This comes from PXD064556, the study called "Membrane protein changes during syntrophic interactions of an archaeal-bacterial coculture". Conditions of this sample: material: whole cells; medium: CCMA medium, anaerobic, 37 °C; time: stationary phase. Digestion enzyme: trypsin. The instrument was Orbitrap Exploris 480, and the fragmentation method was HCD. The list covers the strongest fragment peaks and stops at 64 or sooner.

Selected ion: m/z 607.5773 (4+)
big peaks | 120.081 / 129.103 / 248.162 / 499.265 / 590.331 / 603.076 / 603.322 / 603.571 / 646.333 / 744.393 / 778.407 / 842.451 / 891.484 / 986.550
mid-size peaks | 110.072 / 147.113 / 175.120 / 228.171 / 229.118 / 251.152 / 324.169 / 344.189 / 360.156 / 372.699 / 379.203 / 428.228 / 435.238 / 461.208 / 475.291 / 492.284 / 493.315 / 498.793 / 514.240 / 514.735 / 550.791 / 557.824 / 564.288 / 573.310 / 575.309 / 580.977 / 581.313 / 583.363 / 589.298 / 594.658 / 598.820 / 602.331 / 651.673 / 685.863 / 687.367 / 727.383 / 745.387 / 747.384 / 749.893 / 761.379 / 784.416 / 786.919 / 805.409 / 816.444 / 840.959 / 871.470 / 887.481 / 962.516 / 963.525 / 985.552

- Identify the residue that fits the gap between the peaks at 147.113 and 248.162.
  A difference of 101.049 is observed; it matches threonine (T), residue mass 101.048.

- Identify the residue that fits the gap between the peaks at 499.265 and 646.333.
  Peak-to-peak difference 147.068; matches phenylalanine (F), residue mass 147.068.

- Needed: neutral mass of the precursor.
  Evaluating 4 × (m/z − 1.00728) gives 2426.280 Da.

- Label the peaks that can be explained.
  129.10 y1-H2O | 499.27 b5 | 744.39 y7 | 120.08 imm(F) | 603.32 p-NH3++++ | 248.16 y2 | 778.41 b14++ | 891.48 y16++ | 646.33 b6 | 603.57 p-NH3++++ M+1 | 842.45 b15++ | 603.08 p-H2O++++ | 147.11 y1 | 840.96 y15++ | 784.42 y14++ | 749.89 b13++ | 687.37 y6 | 685.86 b12++ | 651.67 b18+++ | 344.19 y6++ | 428.23 b4 | 573.31 b10++ | 581.31 b16+++ M+1 | 475.29 y4 | 550.79 y20++++ | 747.38 b7 | 580.98 b16+++ | 727.38 b20+++ | 594.66 y16+++ | 372.70 y7++

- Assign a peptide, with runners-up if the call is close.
  RAAEAFTLERPQQGKGPDVQTK
Confidence: 0.99